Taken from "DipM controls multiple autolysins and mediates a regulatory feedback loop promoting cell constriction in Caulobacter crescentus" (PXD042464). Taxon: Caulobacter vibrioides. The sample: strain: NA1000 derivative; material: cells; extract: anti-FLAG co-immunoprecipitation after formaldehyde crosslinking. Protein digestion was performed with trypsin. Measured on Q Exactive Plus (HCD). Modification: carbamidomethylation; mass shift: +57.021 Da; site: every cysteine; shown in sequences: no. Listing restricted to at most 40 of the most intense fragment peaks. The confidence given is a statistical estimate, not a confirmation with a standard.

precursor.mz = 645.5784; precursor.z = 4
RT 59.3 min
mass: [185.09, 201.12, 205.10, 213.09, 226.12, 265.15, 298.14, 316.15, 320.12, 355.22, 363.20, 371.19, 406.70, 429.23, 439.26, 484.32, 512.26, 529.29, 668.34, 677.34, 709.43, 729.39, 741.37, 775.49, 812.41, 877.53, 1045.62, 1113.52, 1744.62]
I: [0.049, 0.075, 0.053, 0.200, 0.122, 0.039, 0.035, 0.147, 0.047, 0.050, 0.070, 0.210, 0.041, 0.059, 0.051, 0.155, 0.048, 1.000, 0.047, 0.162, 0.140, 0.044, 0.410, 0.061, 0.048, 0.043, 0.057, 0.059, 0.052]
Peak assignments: 529.29 is y4; 265.15 is y4++; 741.37 is y6 +PD; 371.19 is y6++; 812.41 is y7 +A; 406.70 is y7++; 1113.52 is y10 +SDV; 201.12 is b2 +VT; 316.15 is b3 +D; 429.23 is b4 +L; 677.34 is b12++; 512.26 is y4-NH3; 298.14 is b3-H2O; 668.34 is b12-H2O++; 185.09 is internal PD-CO; 213.09 is internal PD
Suggested sequence: VTDLKPGQWAQELSDVAPDPAWR
Match confidence: good
Molecular formula: C116H175N31O36
Error: +1.1 ppm
Share of listed intensity explained: 74%
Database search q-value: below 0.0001
Organism: Caulobacter vibrioides
Order taken from the database: V1-T2, K5-E12, S14-V16, P18-D19, P20-R23